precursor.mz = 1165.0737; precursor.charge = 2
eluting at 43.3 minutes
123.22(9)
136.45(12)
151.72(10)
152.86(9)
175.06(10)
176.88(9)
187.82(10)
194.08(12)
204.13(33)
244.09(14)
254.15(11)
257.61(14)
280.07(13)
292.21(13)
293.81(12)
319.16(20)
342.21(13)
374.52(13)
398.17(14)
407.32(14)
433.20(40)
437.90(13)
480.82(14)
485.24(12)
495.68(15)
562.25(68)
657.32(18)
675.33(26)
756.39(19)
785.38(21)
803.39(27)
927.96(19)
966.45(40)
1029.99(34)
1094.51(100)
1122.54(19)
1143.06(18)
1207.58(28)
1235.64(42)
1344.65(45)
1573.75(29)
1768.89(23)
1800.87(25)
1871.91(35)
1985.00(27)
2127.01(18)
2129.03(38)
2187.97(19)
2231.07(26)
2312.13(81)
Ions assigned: 204.13 y2+ +GK, 319.16 y3+ +D, 433.20 y4+ +N, 562.25 y5+ +E, 675.33 y6+ +I, 803.39 y7+ +Q, 966.45 y8+ +Y, 1094.51 y10+ +GA, 1207.58 y11+ +I, 1344.65 y12+ +H, 1573.75 y14+ +TQ, 1800.87 y17+ +GGI, 1871.91 y18+ +A, 2129.03 y21+ +AGE, 756.39 b9+, 1122.54 b12+ +TQH, 1235.64 b13+ +I, 657.32 y6-H2O+, 785.38 y7-H2O+, 927.96 y18-NH3++, 254.15 b3-H2O+
Candidate sequences:
1. VTAGEAGGITQHIGAYQIENDGK [near certain]
Theoretical neutral mass: 2328.1346 Da; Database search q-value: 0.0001; Source protein: Translation initiation factor IF-2 (infB, P65133); Protein positions: 234-256; Order not shown by the fragments: V1-T2, A3-E5, G7-I9, T10-Q11, G14-A15, G22-K23

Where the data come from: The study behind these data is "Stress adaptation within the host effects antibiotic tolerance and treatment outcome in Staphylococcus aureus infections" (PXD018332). Organism of origin: Staphylococcus aureus. Experimental condition: extract: insoluble protein fraction, trypsin digest. Protease: trypsin. Run on Q Exactive.